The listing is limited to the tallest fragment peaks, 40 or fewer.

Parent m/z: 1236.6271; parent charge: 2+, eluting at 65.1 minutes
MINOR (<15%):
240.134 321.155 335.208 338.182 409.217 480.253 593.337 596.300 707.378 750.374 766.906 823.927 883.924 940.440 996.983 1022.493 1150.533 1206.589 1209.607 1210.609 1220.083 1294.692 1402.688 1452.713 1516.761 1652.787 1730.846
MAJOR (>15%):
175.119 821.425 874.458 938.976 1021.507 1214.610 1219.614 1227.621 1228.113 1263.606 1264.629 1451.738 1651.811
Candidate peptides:
  [Gln->pyro-Glu]-QKLQDETNLRLEAENNLAAYR (prob. 0.99)
Formula: C105H170N32O37
Monoisotopic mass: 2471.2405 Da
Intensity explained: 78%
Cleavages seen: 15 of 20
Source protein: Glial fibrillary acidic protein (GFAP, P14136)
Protein positions: 153-173
Species: Homo sapiens
Measured neutral mass: 2471.240 Da
Order not fixed by the main ion series: Q1-K2, L3-D5, L9-R10, A13-E14
Marked peaks: 175.119 is y1+, 240.134 is b2+, 321.155 is y2-NH3+, 335.208 is b3-H2O+, 338.182 is y2+, 409.217 is y3+, 480.253 is y4+, 593.337 is y5+, 596.300 is b5+, 707.378 is y6+, 766.906 is y13++, 821.425 is y7+, 823.927 is y14++, 874.458 is y15++, 938.976 is y16++, 940.440 is b8+, 996.983 is b17++, 1021.507 is y9+, 1150.533 is y10+, 1209.607 is b10+, 1210.609 is b10+ iso1, 1227.621 is precursor-H2O++, 1228.113 is precursor-NH3++, 1263.606 is y11+, 1402.688 is y12-NH3+, 1451.738 is b12+, 1651.811 is b14+, 1730.846 is y15-NH3+

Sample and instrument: The origin of the sample is Homo sapiens. Experimental condition: clinical group: histologically normal; time: adult; material: spinal cord; extract: basic reversed-phase peptide fractionation; method: basic reversed-phase fractionation, LTQ Orbitrap Elite; fraction: 05. Proteins were digested with trypsin. Fragmentation = HCD.